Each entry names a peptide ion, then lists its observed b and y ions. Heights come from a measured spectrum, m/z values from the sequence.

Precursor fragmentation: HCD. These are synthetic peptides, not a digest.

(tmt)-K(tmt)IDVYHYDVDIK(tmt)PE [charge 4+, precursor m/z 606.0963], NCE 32
148.06 1 y1
245.11 48 y2
294.22 1 b1^2+
405.58 18 b6^3+
408.27 17 b3^2+
457.81 13 b4^2+
459.94 6 b7^3+
498.28 100 b8^3+
531.30 11 b9^3+
539.34 59 b5^2+
569.64 67 b10^3+
602.37 23 y3
607.87 45 b6^2+
689.40 4 b7^2+
715.46 10 y4
726.42 37 b12^3+
746.91 14 b8^2+
796.45 2 b9^2+
815.54 3 b3
830.48 17 y5
853.96 12 b10^2+
910.50 1 b11^2+
914.61 2 b4
929.55 5 y6
1044.58 6 y7
1077.67 4 b5
1207.64 2 y8

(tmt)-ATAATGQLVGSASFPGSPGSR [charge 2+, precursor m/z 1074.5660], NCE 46
175.12 40 y1
262.15 6 y2
301.21 94 b1
319.17 5 y3
402.26 100 b2
416.23 48 y4
473.29 92 b3
503.26 9 y5
544.33 61 b4
560.28 4 y6
645.38 29 b5
657.33 28 y7
702.40 22 b6
804.40 5 y8
830.46 45 b7
891.43 4 y9
943.54 13 b8
1042.61 3 b9
1049.50 3 y11
1106.52 8 y12
1205.59 3 y13

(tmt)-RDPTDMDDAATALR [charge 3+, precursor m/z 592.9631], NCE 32
175.12 25 y1
193.64 2 b1^2+
251.15 57 b2^2+
288.20 2 y2
350.20 3 b4^2+
359.24 2 y3
386.27 1 b1
407.72 100 b5^2+
460.29 11 y4
473.24 4 b6^2+
482.23 3 y9^2+
501.30 8 b2
530.75 28 b7^2+
531.32 12 y5
539.75 2 y10^2+
588.26 40 b8^2+
602.36 31 y6
623.78 12 b9^2+
638.80 2 y12^2+
659.30 11 b10^2+
709.82 8 b11^2+
717.39 24 y7
745.34 9 b12^2+
801.89 3 b13^2+
814.43 3 b5
832.42 12 y8
963.46 25 y9
1060.49 1 b7
1078.48 3 y10
1276.58 9 y12

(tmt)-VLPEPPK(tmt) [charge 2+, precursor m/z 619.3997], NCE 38
329.24 100 b1
376.28 45 y1
398.74 1 y5^2+
442.32 66 b2
455.28 1 y6^2+
473.33 21 y2
539.38 2 b3
570.38 94 y3
668.42 17 b4
699.42 3 y4
796.48 21 y5
909.56 7 y6